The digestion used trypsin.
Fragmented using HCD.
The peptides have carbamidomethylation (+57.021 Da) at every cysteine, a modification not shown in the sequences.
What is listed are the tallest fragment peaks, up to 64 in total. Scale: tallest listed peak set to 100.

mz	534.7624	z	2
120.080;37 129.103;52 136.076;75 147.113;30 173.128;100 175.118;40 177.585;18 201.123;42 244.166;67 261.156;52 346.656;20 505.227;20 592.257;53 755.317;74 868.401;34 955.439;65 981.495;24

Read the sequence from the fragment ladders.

The precursor, m/z 534.7624 with charge state 2+, has neutral mass 1067.510 Da.

From a start of water plus a proton (19.018), the y ions read from the C-terminal end:
y1 147.113: +128.095 = K
y2 261.156: +114.043 = N
y4 505.227: +244.071 = perhaps D + E, or M(+15.99) + P (order unknown)
y5 592.257: +87.030 = S
y6 755.317: +163.060 = Y
y7 868.401: +113.084 = L/I
y8 955.439: +87.038 = S
From: last y ion; to: whole peptide (MH+); difference: 113.08 = L/I

Sequence with mass gaps: LSLYS(244.071 Da)NK. I and L are not distinguished.

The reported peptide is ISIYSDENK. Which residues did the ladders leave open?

244.071 Da is DE, whose residues add up to 244.070.
Whole peptide: calculated 1067.514 Da, measured 1067.510.

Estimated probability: 99%
Fragment matches: 147.11 (y1) | 261.16 (y2) | 505.23 (y4) | 592.26 (y5) | 755.32 (y6) | 868.40 (y7) | 955.44 (y8) | 201.12 (b2) | 129.10 (y1-H2O) | 173.13 (a2) | 136.08 (imm Y)